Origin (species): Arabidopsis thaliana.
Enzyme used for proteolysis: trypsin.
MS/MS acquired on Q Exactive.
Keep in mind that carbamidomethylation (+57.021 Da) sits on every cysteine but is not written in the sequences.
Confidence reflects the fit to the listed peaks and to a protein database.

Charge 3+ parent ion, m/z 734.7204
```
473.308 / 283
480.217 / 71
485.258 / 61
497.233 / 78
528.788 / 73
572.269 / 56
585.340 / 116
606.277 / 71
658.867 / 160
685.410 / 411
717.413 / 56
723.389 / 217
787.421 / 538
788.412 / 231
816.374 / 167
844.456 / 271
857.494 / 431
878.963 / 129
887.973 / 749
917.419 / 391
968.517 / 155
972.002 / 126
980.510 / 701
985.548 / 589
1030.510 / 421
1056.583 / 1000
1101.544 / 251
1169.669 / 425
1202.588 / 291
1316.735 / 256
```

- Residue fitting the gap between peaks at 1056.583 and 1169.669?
  Spacing 113.086 -> leucine or isoleucine (L/I), residue mass 113.084.

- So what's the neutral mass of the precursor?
  It comes to 2201.139 Da, via (m/z − 1.00728) × 3.

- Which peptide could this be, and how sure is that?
  EIGQSLEEFLAQATPDKGLR
How sure: 99%

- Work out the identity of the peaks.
  497.233: b5-H2O, 528.788: y10^2+, 585.340: y11^2+, 658.867: y12^2+, 685.410: y6, 723.389: y13^2+, 844.456: y15^2+, 857.494: y8, 878.963: y16-H2O^2+, 887.973: y16^2+, 968.517: y9-NH3, 972.002: y18-NH3^2+, 980.510: y18^2+, 985.548: y9, 1056.583: y10, 1169.669: y11, 1316.735: y12